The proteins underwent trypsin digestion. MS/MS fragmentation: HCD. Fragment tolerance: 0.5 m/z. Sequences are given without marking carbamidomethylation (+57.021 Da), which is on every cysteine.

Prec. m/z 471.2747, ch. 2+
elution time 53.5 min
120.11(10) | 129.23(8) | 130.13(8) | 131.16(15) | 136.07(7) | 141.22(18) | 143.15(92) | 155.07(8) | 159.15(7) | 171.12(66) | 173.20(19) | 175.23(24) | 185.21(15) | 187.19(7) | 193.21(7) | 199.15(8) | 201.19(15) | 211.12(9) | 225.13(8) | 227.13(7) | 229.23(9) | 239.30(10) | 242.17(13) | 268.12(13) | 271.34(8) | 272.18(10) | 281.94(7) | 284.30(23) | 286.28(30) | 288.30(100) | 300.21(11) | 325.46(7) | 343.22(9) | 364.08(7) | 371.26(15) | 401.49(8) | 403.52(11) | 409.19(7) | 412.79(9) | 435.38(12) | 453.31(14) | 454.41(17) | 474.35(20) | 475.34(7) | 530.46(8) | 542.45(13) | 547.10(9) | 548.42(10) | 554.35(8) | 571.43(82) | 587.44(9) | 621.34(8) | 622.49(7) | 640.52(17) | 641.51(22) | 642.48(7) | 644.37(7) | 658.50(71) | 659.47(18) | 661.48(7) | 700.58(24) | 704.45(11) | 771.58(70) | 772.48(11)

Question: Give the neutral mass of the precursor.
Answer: A neutral mass of 940.535 Da follows from (m/z − 1.00728) × 2.

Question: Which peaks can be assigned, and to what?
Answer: 175.23 = y1; 288.30 = y2; 474.35 = y4; 571.43 = y5; 286.28 = y5(2+); 658.50 = y6; 771.58 = y7; 171.12 = b2; 284.30 = b3; 371.26 = b4; 554.35 = y5-17; 143.15 = a2; 475.34 = y4 isotope; 659.47 = y6 isotope; 772.48 = y7 isotope

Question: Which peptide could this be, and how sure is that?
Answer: AVLSPADLR - 99%

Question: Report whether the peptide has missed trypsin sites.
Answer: The peptide contains none.

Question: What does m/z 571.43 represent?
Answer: m/z 571.43: y5, the last 5 residues (PADLR), charge 1+.

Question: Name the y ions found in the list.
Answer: y1, y2, y4, y5, y6 and y7.